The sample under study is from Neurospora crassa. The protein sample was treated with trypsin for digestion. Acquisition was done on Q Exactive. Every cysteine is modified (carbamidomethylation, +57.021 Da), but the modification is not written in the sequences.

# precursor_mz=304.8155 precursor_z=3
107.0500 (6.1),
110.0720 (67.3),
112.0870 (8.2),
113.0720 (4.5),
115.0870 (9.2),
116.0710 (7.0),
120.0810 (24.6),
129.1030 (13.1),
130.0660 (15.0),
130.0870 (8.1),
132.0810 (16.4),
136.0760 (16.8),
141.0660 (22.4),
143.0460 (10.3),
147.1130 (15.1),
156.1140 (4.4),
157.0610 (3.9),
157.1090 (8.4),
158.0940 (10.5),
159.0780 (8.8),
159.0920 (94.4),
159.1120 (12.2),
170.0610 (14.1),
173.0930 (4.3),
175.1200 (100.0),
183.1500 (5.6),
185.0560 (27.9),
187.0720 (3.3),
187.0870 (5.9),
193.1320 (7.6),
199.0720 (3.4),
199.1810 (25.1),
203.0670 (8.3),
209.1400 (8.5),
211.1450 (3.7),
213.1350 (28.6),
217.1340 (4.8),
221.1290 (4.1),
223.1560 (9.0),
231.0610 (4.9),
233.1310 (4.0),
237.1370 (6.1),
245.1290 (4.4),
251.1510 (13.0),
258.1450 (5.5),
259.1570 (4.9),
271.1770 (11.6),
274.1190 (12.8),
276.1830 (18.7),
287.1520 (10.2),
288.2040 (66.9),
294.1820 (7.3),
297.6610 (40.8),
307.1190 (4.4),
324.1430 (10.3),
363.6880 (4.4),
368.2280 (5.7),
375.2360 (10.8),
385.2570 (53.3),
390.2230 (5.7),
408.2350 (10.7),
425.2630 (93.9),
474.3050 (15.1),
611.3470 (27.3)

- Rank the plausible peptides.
  ADDWHLR
Estimated probability: 99%

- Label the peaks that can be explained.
  175.1200 y1+; 288.2040 y2+; 425.2630 y3+; 213.1350 y3++; 611.3470 y4+; 363.6880 y5++; 187.0720 b2+; 157.1090 y1-H2O+; 158.0940 y1-NH3+; 271.1770 y2-NH3+; 408.2350 y3-NH3+; 297.6610 y4-NH3++; 159.0780 a2+; 203.0670 int DD-CO; 223.1560 int HL-CO; 231.0610 int DD; 251.1510 int HL; 110.0720 immonium H; 112.0870 immonium R-NH3; 159.0920 immonium W

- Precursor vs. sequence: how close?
  -0.3 ppm, based on a calculated m/z of 304.8156.

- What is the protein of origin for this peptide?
  Importin-95 (NCU02011, Q7SFM1), residues 382 to 388.